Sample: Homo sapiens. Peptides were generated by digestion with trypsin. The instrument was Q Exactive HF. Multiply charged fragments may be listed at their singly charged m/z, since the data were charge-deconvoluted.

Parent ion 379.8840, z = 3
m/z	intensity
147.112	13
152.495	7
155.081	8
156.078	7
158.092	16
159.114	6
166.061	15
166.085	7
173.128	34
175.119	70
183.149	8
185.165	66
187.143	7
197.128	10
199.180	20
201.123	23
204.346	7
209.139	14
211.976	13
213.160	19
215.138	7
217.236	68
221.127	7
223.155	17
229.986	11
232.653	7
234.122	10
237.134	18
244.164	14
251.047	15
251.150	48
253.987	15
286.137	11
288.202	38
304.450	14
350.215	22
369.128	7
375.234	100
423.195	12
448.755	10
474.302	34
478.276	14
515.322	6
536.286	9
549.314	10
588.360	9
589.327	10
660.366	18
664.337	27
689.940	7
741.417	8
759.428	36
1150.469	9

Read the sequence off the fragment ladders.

The precursor's neutral mass is 1136.630 Da, given m/z 379.8840 and charge 3+.

Start at 19.018 (water plus a proton) and follow the y series from the C-terminus:
y1 175.119: +156.101 = R
y2 288.202: +113.083 = L/I
y3 375.234: +87.032 = S
y4 474.302: +99.068 = V
y5 589.327: +115.025 = D
y6 660.366: +71.039 = A
y7 759.428: +99.062 = V
From the final y ion to the whole peptide (MH+): 378.21 = unidentified residues

Series: b; read from: N-terminus; start: a proton (1.007):
b? 478.276: +477.269 = unidentified residues
b? 549.314: +71.038 = A
b? 664.337: +115.023 = D

So far the sequence reads [gap 378.21]VADVSLR, with masses in place of the unread parts. L stands for leucine or isoleucine, which have the same mass.

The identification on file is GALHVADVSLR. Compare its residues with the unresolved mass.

378.21 Da is GALH, whose residues add up to 378.202.
Peptide mass: 1136.630 Da (calculated).

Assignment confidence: 99%
Ions assigned:
175.119	y1
288.202	y2
375.234	y3
474.302	y4
589.327	y5
660.366	y6
759.428	y7
448.755	y8²⁺
478.276	b5
549.314	b6
664.337	b7
158.092	y1-NH3
741.417	y7-H2O
286.137	internal-VAD
350.215	internal-LHV
423.195	internal-HVAD